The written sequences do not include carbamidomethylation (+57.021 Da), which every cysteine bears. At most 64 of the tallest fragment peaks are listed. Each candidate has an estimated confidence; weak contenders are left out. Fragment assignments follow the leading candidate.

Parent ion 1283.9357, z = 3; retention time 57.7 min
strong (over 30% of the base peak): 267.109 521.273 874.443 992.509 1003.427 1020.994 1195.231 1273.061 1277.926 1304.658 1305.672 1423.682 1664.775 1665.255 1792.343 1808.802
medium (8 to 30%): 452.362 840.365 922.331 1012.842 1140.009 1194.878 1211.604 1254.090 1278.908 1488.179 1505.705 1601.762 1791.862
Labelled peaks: 267.11 b2+; 521.27 y4+; 840.37 b7+; 874.44 y7+; 1003.43 b8+; 1020.99 y18++; 1254.09 y23++; 1273.06 b24++; 1277.93 precursor-NH3+++; 1304.66 y11+; 1305.67 y11+ M+1; 1423.68 y27++; 1488.18 b28++; 1664.78 b31++; 1791.86 y33++; 1808.80 b17+
Putative peptide: HEPYGQQYPGQGPPSGQPPYGGHQPGLYPQQPNYK at M+1 (60%)
Neutral mass: 3848.785 Da (M+1 peak)

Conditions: This one is from Homo sapiens. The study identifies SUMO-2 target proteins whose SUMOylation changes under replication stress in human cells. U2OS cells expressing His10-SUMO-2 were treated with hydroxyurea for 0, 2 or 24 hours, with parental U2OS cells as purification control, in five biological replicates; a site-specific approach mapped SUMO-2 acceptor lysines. Sample conditions: strain: U2OS; treatment: hydroxyurea; time: 2 h; extract: His10-SUMO-2 conjugate purification (denaturing). Enzyme used for proteolysis: trypsin. Fragmentation | HCD.